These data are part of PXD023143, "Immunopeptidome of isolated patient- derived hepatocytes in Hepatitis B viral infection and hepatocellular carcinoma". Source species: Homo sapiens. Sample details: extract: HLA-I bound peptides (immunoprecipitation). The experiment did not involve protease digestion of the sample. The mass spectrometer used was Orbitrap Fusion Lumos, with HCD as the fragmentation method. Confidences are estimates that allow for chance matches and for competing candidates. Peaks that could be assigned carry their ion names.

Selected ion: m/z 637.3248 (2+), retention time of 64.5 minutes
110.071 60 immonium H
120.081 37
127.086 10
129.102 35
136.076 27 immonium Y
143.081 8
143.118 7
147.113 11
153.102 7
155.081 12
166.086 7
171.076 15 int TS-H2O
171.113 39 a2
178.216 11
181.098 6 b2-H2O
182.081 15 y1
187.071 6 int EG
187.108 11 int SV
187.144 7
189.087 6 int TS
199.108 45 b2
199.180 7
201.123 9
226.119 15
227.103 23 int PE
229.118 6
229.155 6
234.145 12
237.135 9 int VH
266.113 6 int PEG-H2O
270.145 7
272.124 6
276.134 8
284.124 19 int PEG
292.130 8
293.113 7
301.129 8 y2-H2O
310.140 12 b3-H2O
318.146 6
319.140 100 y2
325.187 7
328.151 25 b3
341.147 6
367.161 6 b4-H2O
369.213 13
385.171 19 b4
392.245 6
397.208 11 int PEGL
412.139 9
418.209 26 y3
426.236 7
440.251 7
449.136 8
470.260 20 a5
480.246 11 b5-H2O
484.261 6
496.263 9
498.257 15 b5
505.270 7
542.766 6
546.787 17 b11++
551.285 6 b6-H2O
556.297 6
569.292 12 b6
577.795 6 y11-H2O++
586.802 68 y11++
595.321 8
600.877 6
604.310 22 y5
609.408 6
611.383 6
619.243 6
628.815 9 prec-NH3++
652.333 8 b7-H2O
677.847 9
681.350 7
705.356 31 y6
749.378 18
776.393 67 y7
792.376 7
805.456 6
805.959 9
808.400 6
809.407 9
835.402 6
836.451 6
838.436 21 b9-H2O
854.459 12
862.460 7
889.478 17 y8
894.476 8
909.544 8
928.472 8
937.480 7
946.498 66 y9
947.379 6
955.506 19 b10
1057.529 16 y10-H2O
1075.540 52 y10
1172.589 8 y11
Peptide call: TPEGLATSVVHY (secure)
Modifications: none
Chemical formula: C57H88N14O19
Calculated monoisotopic mass: 1272.6350 Da
Backbone bonds with an ion: 10 of 11
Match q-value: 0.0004
Protein's organism: Homo sapiens
Precursor neutral mass: 1272.635 Da
Stretches of unproven order: S8-V9